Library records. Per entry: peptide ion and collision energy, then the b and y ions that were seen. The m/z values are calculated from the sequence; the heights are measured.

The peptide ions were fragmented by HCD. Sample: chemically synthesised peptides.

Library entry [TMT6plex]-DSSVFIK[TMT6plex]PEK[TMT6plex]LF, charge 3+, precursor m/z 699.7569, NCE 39
mz: 166.086, int: 2 "y1"
mz: 345.197, int: 45 "b1"
mz: 432.229, int: 16 "b2"
mz: 519.261, int: 47 "b3"
mz: 610.394, int: 15 "y6++"
mz: 636.428, int: 25 "y3"
mz: 666.936, int: 10 "y7++"
mz: 731.421, int: 18 "b9++"
mz: 740.471, int: 19 "y8++"
mz: 765.398, int: 62 "b5"
mz: 790.005, int: 3 "y9++"
mz: 862.524, int: 100 "y5"
mz: 877.037, int: 10 "y11++"
mz: 878.482, int: 33 "b6"
mz: 1219.781, int: 7 "y6"
mz: 1235.740, int: 5 "b7"
mz: 1479.934, int: 2 "y8"

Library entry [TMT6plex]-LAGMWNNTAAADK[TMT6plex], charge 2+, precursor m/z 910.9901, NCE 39
mz: 343.254, int: 58 "b1"
mz: 376.276, int: 100 "y1"
mz: 414.291, int: 36 "b2"
mz: 471.313, int: 52 "b3"
mz: 491.303, int: 19 "y2"
mz: 562.340, int: 21 "y3"
mz: 602.353, int: 37 "b4"
mz: 633.377, int: 21 "y4"
mz: 704.414, int: 13 "y5"
mz: 788.433, int: 10 "b5"
mz: 805.462, int: 9 "y6"
mz: 902.476, int: 17 "b6"
mz: 919.505, int: 7 "y7"
mz: 1016.518, int: 10 "b7"
mz: 1033.548, int: 5 "y8"
mz: 1117.566, int: 5 "b8"
mz: 1188.603, int: 4 "b9"
mz: 1219.627, int: 3 "y9"
mz: 1259.640, int: 3 "b10"
mz: 1407.689, int: 1 "y11"
mz: 1445.704, int: 2 "b12"
mz: 1478.726, int: 1 "y12"

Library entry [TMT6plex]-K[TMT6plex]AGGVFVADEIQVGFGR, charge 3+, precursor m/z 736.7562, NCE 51
mz: 175.119, int: 30 "y1"
mz: 232.140, int: 11 "y2"
mz: 294.218, int: 11 "b1++"
mz: 329.736, int: 9 "b2++"
mz: 358.247, int: 39 "b3++"
mz: 379.209, int: 6 "y3"
mz: 386.758, int: 100 "b4++"
mz: 436.230, int: 21 "y4"
mz: 436.292, int: 55 "b5++"
mz: 509.826, int: 47 "b6++"
mz: 535.299, int: 13 "y5"
mz: 559.360, int: 12 "b7++"
mz: 587.428, int: 19 "b1"
mz: 594.879, int: 4 "b8++"
mz: 652.392, int: 20 "b9++"
mz: 658.465, int: 7 "b2"
mz: 663.357, int: 8 "y6"
mz: 715.487, int: 12 "b3"
mz: 716.914, int: 2 "b10++"
mz: 772.508, int: 22 "b4"
mz: 776.441, int: 8 "y7"
mz: 871.577, int: 10 "b5"
mz: 905.484, int: 10 "y8"
mz: 1018.645, int: 4 "b6"
mz: 1020.511, int: 2 "y9"
mz: 1091.548, int: 4 "y10"

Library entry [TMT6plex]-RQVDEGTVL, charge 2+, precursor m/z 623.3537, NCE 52
mz: 132.102, int: 9 "y1"
mz: 231.170, int: 5 "y2"
mz: 364.716, int: 100 "b4++"
mz: 386.271, int: 31 "b1"
mz: 429.238, int: 16 "b5++"
mz: 457.748, int: 11 "b6++"
mz: 514.330, int: 5 "b2"
mz: 613.398, int: 7 "b3"
mz: 728.425, int: 28 "b4"
mz: 857.468, int: 6 "b5"
mz: 914.489, int: 5 "b6"

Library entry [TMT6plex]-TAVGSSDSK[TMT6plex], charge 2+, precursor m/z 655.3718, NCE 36
mz: 331.218, int: 39 "b1"
mz: 376.276, int: 9 "y1"
mz: 402.255, int: 45 "b2"
mz: 463.308, int: 100 "y2"
mz: 501.323, int: 39 "b3"
mz: 558.345, int: 8 "b4"
mz: 578.335, int: 7 "y3"
mz: 665.367, int: 9 "y4"
mz: 732.409, int: 6 "b6"
mz: 752.399, int: 15 "y5"
mz: 809.420, int: 69 "y6"
mz: 847.436, int: 74 "b7"
mz: 908.489, int: 35 "y7"
mz: 979.526, int: 44 "y8"

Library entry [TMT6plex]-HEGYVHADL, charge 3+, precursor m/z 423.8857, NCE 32
mz: 132.102, int: 26 "y1"
mz: 184.118, int: 39 "b1++"
mz: 247.129, int: 24 "y2"
mz: 248.639, int: 21 "b2++"
mz: 277.150, int: 30 "b3++"
mz: 277.650, int: 12 "y5++"
mz: 318.166, int: 29 "y3"
mz: 358.682, int: 31 "b4++"
mz: 359.182, int: 25 "y6++"
mz: 367.229, int: 100 "b1"
mz: 408.216, int: 14 "b5++"
mz: 455.225, int: 18 "y4"
mz: 476.746, int: 19 "b6++"
mz: 496.272, int: 12 "b2"
mz: 512.264, int: 2 "b7++"
mz: 553.293, int: 25 "b3"
mz: 554.293, int: 17 "y5"
mz: 569.778, int: 9 "b8++"
mz: 716.357, int: 56 "b4"
mz: 717.357, int: 39 "y6"
mz: 774.378, int: 4 "y7"
mz: 815.425, int: 41 "b5"

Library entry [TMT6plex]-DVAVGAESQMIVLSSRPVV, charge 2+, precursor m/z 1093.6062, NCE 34
mz: 314.207, int: 11 "y3"
mz: 345.197, int: 83 "b1"
mz: 444.266, int: 58 "b2"
mz: 470.309, int: 3 "y4"
mz: 515.303, int: 100 "b3"
mz: 557.341, int: 7 "y5"
mz: 614.371, int: 59 "b4"
mz: 644.373, int: 18 "y6"
mz: 671.393, int: 25 "b5"
mz: 742.430, int: 16 "b6"
mz: 757.457, int: 22 "y7"
mz: 856.525, int: 14 "y8"
mz: 871.472, int: 25 "b7"
mz: 937.006, int: 28 "b16++"
mz: 958.504, int: 6 "b8"
mz: 969.609, int: 10 "y9"
mz: 1035.067, int: 8 "b18++"
mz: 1086.563, int: 14 "b9"
mz: 1100.650, int: 12 "y10"
mz: 1217.603, int: 17 "b10"
mz: 1228.708, int: 7 "y11"
mz: 1315.740, int: 19 "y12"
mz: 1330.687, int: 11 "b11"
mz: 1429.756, int: 9 "b12"
mz: 1444.783, int: 12 "y13"
mz: 1515.820, int: 8 "y14"
mz: 1542.840, int: 4 "b13"
mz: 1572.841, int: 47 "y15"
mz: 1671.910, int: 18 "y16"
mz: 1742.947, int: 17 "y17"
mz: 1842.015, int: 8 "y18"

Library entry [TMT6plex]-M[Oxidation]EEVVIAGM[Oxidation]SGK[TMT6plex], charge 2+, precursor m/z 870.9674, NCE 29
mz: 376.276, int: 9 "y1"
mz: 377.206, int: 34 "b1"
mz: 433.297, int: 27 "y2"
mz: 506.248, int: 34 "b2"
mz: 520.329, int: 37 "y3"
mz: 635.291, int: 42 "b3"
mz: 724.386, int: 65 "y5"
mz: 734.359, int: 59 "b4"
mz: 795.423, int: 100 "y6"
mz: 833.428, int: 89 "b5"
mz: 908.507, int: 76 "y7"
mz: 946.512, int: 73 "b6"
mz: 1007.576, int: 54 "y8"
mz: 1017.549, int: 53 "b7"
mz: 1106.644, int: 24 "y9"
mz: 1221.606, int: 9 "b9"
mz: 1235.687, int: 37 "y10"
mz: 1364.729, int: 26 "y11"

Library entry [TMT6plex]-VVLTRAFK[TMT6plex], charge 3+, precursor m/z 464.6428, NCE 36
mz: 262.176, int: 7 "y2++"
mz: 329.239, int: 58 "b1"
mz: 375.745, int: 5 "y4++"
mz: 376.276, int: 89 "y1"
mz: 399.774, int: 44 "b5++"
mz: 426.269, int: 7 "y5++"
mz: 428.307, int: 94 "b2"
mz: 435.292, int: 8 "b6++"
mz: 482.811, int: 14 "y6++"
mz: 508.826, int: 8 "b7++"
mz: 523.344, int: 93 "y2"
mz: 532.345, int: 57 "y7++"
mz: 541.391, int: 86 "b3"
mz: 594.381, int: 100 "y3"
mz: 642.439, int: 28 "b4"
mz: 750.482, int: 2 "y4"
mz: 851.530, int: 3 "y5"
mz: 964.614, int: 3 "y6"
mz: 1016.645, int: 2 "b7"
mz: 1063.682, int: 9 "y7"